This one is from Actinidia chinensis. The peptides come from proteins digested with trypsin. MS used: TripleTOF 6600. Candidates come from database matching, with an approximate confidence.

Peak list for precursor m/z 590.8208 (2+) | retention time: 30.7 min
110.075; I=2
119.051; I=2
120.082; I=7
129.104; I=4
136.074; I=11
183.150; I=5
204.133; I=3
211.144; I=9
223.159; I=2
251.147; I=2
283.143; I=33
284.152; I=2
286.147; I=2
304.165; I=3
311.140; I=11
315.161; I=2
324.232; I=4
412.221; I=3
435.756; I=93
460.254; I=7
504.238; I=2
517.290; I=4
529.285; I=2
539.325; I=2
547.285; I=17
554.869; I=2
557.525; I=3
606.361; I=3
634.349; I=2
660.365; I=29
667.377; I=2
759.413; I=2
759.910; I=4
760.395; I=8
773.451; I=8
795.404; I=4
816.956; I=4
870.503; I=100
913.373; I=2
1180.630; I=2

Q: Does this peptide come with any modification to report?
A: No modifications to list.

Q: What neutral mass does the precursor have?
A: It is 1179.627 Da, since (m/z − 1.00728) × 2 gives that value.

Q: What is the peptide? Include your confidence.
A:
1. FYPLISGAQGK 99%

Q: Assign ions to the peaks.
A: 120.08 = imm(F), 129.10 = y1-H2O, 136.07 = imm(Y), 183.15 = int PL-CO, 204.13 = y2, 211.14 = int PL, 283.14 = a2, 311.14 = b2, 315.16 = y3-NH3, 435.76 = y9 2+, 460.25 = y5, 517.29 = y10 2+, 547.29 = y6, 606.36 = a5, 634.35 = b5, 660.37 = y7, 760.40 = b7-H2O, 773.45 = y8, 870.50 = y9, 1180.63 = prec

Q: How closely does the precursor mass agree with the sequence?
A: Theoretical m/z 590.8217; mass error -1.5 ppm.

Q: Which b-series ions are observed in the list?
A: b2 and b5.

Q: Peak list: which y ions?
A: y2, y5, y6, y7, y8, y9 and y10.